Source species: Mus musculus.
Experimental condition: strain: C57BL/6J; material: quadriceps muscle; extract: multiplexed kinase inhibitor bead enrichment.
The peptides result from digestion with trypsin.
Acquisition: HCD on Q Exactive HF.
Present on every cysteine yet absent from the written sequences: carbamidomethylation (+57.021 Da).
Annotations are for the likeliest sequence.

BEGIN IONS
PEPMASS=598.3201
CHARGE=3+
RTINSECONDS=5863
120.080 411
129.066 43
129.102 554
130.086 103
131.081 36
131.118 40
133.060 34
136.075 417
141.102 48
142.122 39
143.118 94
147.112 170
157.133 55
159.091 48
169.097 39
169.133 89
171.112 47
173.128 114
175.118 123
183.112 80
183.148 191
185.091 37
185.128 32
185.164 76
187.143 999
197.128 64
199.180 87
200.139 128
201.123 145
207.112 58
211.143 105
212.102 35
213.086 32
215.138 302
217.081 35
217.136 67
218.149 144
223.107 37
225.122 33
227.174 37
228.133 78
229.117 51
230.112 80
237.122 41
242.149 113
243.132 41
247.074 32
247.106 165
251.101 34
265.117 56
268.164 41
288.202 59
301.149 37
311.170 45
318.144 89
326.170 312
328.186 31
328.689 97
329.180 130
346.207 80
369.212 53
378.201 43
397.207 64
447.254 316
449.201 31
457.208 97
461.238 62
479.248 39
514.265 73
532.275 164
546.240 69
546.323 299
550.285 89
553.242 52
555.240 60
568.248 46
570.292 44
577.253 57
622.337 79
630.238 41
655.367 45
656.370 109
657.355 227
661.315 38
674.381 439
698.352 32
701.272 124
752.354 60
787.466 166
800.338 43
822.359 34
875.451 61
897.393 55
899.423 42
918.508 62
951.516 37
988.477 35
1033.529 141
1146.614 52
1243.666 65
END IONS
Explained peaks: [(147.112, "y1 +K"), (218.149, "y2 +A"), (346.207, "y3 +Q"), (447.254, "y4 +T"), (546.323, "y5 +V"), (674.381, "y6 +Q"), (787.466, "y7 +I"), (918.508, "y8 +M"), (1033.529, "y9 +D"), (1146.614, "y10 +L"), (1243.666, "y11 +P"), (622.337, "y11^2+"), (215.138, "b2 +TI"), (378.201, "b3 +Y"), (479.248, "b4 +T"), (550.285, "b5 +A"), (875.451, "b8 +PLD"), (129.102, "y1-H2O"), (130.086, "y1-NH3"), (200.139, "y2-H2O"), (201.123, "y2-NH3"), (329.180, "y3-NH3"), (656.370, "y6-H2O"), (657.355, "y6-NH3"), (328.689, "y6-H2O^2+"), (197.128, "b2-H2O"), (461.238, "b4-H2O"), (532.275, "b5-H2O"), (988.477, "b9-H2O"), (187.143, "a2"), (141.102, "int(AP-CO)"), (169.097, "int(AP)"), (183.148, "int(PL-CO)"), (211.143, "int(PL)"), (212.102, "int(TQ-H2O)"), (228.133, "int(QV)"), (229.117, "int(LD)"), (230.112, "int(TQ)"), (237.122, "int(YT-CO)"), (242.149, "int(IQ)"), (247.074, "int(DM)"), (247.106, "int(YT-H2O)"), (265.117, "int(YT)"), (301.149, "int(TQA)"), (326.170, "int(PLD)"), (397.207, "int(APLD)"), (457.208, "int(PLDM)"), (570.292, "int(PLDMI)"), (698.352, "int(PLDMIQ)"), (136.075, "imm(Y)")]
Interpretation: TIYTAPLDMIQVTQAK [99%]
Mods: none; Calculated monoisotopic mass: 1791.9441 Da; Mass error: -3.1 ppm; Protein match: Nebulin (Neb, A0A571BF58); Protein's organism: Mus musculus; Order taken from the database: T1-I2